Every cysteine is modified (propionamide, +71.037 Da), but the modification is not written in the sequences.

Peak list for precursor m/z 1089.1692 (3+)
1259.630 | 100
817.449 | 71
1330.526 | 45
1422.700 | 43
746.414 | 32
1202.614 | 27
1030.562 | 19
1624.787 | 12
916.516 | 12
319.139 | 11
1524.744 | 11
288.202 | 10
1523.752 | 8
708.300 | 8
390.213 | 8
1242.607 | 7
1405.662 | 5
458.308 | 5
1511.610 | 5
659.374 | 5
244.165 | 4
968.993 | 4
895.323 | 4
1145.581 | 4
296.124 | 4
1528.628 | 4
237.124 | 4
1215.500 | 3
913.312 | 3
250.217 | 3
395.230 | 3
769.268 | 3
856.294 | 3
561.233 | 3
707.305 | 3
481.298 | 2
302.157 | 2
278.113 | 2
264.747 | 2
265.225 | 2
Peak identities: 1259.63 (y13+) | 817.45 (y8+) | 1330.53 (b12+) | 1422.70 (y14+) | 746.41 (y7+) | 1202.61 (y12+) | 1030.56 (y10+) | 1624.79 (y16+) | 916.52 (y9+) | 319.14 (b3+) | 1524.74 (y15+ isotope) | 288.20 (y2+) | 1523.75 (y15+) | 708.30 (b7-NH3+) | 1242.61 (y13-NH3+) | 1405.66 (y14-NH3+) | 458.31 (y4+) | 1511.61 (b14-NH3+) | 659.37 (y6+) | 1145.58 (y11+) | 1528.63 (b14+) | 1215.50 (b11+) | 707.31 (b7-H2O+) | 278.11 (int. YGG)
Best hit: FGNVGSYN[Deamidated]M[Oxidation]DLDPTLTTYGGDNVASNSGILR [85%]
Modifications: deamidation on N8 and oxidation on M9 | Elemental formula: C139H213N37O52S | Calculated monoisotopic mass: 3264.4881 Da | Intensity explained: 89% | Backbone bonds with an ion: 17 of 30

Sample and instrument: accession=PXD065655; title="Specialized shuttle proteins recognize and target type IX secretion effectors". Organism(s): Flavobacterium johnsoniae. Recorded for this sample: strain: CJ1827 (streptomycin-resistant derivative of ATCC 17061); material: cell lysate; medium: Casitone Yeast Extract (CYE); extract: anti-GFP co-immunoprecipitation after DSSO cross-linking. The protease used was trypsin. Source instrument: Q Exactive Plus. Fragment peaks have been charge-reduced to 1+ wherever their charge could be determined.